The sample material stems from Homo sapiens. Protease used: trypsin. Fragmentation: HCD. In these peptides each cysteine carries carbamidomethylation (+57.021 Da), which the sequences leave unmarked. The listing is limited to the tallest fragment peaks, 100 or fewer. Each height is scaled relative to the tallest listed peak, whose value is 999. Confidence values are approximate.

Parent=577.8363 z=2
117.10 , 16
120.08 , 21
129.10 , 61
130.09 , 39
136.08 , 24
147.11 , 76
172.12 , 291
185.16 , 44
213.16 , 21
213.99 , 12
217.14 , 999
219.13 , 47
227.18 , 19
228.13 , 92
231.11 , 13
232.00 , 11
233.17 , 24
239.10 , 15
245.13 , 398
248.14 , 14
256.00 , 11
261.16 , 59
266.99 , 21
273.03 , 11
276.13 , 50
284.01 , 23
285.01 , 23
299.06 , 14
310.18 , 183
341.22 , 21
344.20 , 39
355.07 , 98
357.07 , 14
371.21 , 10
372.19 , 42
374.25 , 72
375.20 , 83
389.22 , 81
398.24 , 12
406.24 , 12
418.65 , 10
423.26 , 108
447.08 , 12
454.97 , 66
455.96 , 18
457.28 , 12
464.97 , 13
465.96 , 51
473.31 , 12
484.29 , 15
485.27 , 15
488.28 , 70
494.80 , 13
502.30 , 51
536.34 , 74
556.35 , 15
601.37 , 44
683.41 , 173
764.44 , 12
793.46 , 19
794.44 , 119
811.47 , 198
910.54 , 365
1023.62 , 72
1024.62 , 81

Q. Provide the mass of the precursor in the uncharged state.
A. By the relation M = (m/z − 1.00728) × 2, M is 1153.658 Da.

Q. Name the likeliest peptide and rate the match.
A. MLVQFLLYK, almost certain

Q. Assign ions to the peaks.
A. 217.14 a2 | 245.13 b2 | 910.54 y7 | 811.47 y6 | 310.18 y2 | 683.41 y5 | 794.44 y6-NH3 | 423.26 y3 | 228.13 internal VQ | 375.20 internal VQF | 389.22 internal QFL | 1024.62 y8 13C | 147.11 y1 | 536.34 y4 | 1023.62 y8 | 374.25 internal FLL | 488.28 internal LVQF | 129.10 y1-H2O | 261.16 internal FL | 502.30 internal QFLL | 276.13 internal QF | 185.16 internal LV-CO | 130.09 y1-NH3 | 344.20 b3 | 136.08 immonium Y | 233.17 internal FL-CO | 213.16 internal LV | 341.22 internal LVQ | 120.08 immonium F | 227.18 internal LL | 248.14 internal QF-CO | 406.24 y6++

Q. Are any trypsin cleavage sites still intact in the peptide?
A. None were missed.

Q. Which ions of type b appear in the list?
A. b2 and b3.

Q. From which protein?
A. Melanoma-associated antigen B4 (MAGEB4, O15481), residues 115 to 123.